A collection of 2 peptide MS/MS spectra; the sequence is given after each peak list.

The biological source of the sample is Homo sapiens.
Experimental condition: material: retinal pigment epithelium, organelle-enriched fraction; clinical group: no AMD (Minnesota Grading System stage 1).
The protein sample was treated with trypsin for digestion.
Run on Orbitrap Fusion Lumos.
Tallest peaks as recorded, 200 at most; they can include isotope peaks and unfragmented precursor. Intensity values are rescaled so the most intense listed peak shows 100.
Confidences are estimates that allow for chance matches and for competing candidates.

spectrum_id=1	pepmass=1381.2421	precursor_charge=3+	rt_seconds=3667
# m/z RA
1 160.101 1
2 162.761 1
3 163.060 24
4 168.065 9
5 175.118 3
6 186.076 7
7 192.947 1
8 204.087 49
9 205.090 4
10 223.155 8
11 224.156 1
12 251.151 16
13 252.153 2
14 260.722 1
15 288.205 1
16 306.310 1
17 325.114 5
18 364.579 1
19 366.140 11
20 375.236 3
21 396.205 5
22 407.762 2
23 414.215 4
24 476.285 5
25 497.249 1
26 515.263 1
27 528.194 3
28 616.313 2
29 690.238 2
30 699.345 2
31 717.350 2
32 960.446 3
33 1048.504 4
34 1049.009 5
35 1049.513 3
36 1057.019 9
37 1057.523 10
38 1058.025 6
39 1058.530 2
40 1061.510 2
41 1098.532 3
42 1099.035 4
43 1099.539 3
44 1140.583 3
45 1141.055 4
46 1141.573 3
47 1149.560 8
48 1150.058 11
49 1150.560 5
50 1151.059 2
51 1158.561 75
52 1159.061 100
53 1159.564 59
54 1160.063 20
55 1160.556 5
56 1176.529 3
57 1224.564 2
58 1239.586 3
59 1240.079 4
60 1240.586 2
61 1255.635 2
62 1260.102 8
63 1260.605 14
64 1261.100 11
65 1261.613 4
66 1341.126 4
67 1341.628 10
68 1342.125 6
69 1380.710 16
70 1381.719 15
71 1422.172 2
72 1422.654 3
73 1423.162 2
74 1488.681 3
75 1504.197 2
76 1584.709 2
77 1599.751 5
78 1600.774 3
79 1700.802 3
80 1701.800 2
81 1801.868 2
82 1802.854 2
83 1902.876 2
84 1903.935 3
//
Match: HLYTTTGGETDFTN[+2026.6870]VTSLR via the M+2 peak (90%)
Precursor neutral mass: 4140.704 Da (M+2 peak)
Peak assignments:
1159.061: Y1^2 13C
1158.561: Y1^2
1159.564: Y1^2 13C2
204.087: HexNAc
1160.063: Y1^2 13C3
251.151: b2
1260.605: Y2^2 13C
366.140: HexHexNAc
1261.100: Y2^2 13C2
1057.523: Y0^2 13C
1341.628: Y3^2 13C
168.065: HexNAc-2H2O
1057.019: Y0^2
1260.102: Y2^2
223.155: a2
186.076: HexNAc-H2O
1342.125: Y3^2 13C2
1058.025: Y0^2 13C2
476.285: y4
396.205: b3-H2O
205.090: HexNAc 13C
1341.126: Y3^2
1261.613: Y2^2 13C3
414.215: b3
960.446: b9
528.194: Hex2HexNAc
375.236: y3
1176.529: b11
175.118: y1
616.313: b5
252.153: b2 13C
1058.530: Y0^2 13C3
515.263: b4
497.249: b4-H2O
288.205: y2

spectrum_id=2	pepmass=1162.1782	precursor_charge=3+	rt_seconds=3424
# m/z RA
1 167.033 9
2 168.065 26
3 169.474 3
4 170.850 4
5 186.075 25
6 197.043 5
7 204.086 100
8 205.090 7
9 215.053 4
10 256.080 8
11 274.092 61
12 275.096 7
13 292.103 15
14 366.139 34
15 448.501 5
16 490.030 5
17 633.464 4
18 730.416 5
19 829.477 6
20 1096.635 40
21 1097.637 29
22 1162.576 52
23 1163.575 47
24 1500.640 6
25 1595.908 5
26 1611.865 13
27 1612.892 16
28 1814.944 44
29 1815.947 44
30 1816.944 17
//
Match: AN[+1872.6505]TTQPGIVEGGQVLK (90%)
Precursor mass error: -0.1 ppm
Precursor neutral mass: 3483.513 Da
Peak assignments:
204.086: HexNAc
274.092: NeuAc-H2O
1815.947: Y1 13C
1814.944: Y1
1096.635: y11
366.139: HexHexNAc
1097.637: y11 13C
168.065: HexNAc-2H2O
186.075: HexNAc-H2O
1816.944: Y1 13C2
292.103: NeuAc
1611.865: Y0
205.090: HexNAc 13C
275.096: NeuAc-H2O 13C
829.477: y8
730.416: y7